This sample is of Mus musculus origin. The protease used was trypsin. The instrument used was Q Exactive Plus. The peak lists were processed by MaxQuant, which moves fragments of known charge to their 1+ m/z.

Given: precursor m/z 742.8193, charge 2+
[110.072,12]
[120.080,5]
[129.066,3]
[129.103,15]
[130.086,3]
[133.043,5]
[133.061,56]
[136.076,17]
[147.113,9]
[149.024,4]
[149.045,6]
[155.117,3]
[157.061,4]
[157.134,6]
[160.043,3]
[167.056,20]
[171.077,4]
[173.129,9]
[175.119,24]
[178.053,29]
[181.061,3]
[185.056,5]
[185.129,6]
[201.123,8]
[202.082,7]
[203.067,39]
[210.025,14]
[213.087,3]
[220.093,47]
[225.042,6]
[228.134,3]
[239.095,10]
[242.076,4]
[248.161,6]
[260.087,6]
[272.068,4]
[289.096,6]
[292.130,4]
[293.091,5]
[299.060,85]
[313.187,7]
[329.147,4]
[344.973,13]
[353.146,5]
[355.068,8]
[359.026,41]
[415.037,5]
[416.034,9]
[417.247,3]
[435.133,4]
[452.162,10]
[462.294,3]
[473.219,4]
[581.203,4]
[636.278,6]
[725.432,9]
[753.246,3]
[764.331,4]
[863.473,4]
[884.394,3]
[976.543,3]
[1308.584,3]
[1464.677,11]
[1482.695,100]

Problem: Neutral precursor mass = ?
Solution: That works out to 1483.624 Da: (m/z − 1.00728) × 2.

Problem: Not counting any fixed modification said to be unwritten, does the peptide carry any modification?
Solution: Yes. The peptide carries the following: carbamidomethylation on C4.

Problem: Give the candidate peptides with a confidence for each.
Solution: LAQC[Carbamidomethyl]YQEGDSLSN (prob. 99%)

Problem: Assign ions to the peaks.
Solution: 133.061 = y1, 220.093 = y2, 203.067 = y2-NH3, 136.076 = immonium Y, 452.162 = internal QC[Carbamidomethyl]Y, 313.187 = b3, 202.082 = y2-H2O, 260.087 = internal GDS, 185.129 = b2, 636.278 = b5, 157.134 = a2, 133.043 = immonium C(cam), 242.076 = internal GDS-H2O, 473.219 = b4, 581.203 = internal C[Carbamidomethyl]YQE

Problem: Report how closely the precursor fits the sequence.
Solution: Calculation gives m/z 742.8197, hence an error of -0.6 ppm.